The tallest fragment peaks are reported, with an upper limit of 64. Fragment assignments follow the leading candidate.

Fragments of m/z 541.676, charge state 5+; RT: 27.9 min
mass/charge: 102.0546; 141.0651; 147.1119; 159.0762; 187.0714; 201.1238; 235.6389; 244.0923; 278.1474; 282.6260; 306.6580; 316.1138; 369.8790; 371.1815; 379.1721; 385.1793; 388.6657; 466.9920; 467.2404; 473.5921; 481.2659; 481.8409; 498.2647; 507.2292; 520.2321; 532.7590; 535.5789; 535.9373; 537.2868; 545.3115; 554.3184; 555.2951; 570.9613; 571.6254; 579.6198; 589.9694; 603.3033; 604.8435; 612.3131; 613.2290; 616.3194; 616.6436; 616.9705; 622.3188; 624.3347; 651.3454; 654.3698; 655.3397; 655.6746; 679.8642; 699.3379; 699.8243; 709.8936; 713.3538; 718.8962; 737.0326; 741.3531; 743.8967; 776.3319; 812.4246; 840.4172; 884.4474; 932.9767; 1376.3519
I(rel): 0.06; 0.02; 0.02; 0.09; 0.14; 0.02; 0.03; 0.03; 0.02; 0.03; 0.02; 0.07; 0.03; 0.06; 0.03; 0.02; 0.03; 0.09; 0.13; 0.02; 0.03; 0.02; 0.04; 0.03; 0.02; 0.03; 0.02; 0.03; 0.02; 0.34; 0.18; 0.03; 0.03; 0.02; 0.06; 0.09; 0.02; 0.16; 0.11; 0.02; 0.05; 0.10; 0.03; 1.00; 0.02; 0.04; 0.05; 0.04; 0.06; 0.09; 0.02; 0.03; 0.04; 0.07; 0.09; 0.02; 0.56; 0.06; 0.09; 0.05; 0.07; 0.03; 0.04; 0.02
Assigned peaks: y1 +K 147.1119, y8^2+ 545.3115, y10^2+ +PD 651.3454, y11^2+ +G 679.8642, y12^2+ +Q 743.8967, y13^2+ +H 812.4246, y14^3+ +S 570.9613, y15^2+ +G 884.4474, y15^3+ 589.9694, y16^2+ +P 932.9767, y16^3+ 622.3188, y17^3+ +V 655.3397, b3 +[+42.0106]-ERG 385.1793, b4 +L 498.2647, b5 +G 555.2951, b5^2+ 278.1474, b6 +G 612.3131, b6^2+ 306.6580, b7 +E 741.3531, b7^2+ 371.1815, b8 +V 840.4172, b5-H2O 537.2868, b11-NH3^2+ 532.7590, a7 713.3538, int. GE-CO 159.0762, int. GE 187.0714, int. GGE 244.0923, int. PGSH 379.1721, int. PGSHQ 507.2292, E immonium 102.0546, y17^3+ M+1 655.6746
Best hit: [+42.0106]-ERGLGGEVPGSHQGPDPYRQLREK
Conf.: 0.99
Alternative assignments: -
Mods: acetylation on the N-terminus
Molecular formula: C115H182N38O38
Calculated monoisotopic mass: 2703.3477 Da
Explained intensity: 68%
Cleavages seen: 14 of 23
Protein: Transmembrane protein 205 (TMEM205, Q6UW68)
Neutral mass: 2703.344 Da
Order not shown by the fragments: E1-G3, P15-D16, P17-E23

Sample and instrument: The origin of the sample is Homo sapiens. Cleaved with trypsin. Fragmented by HCD.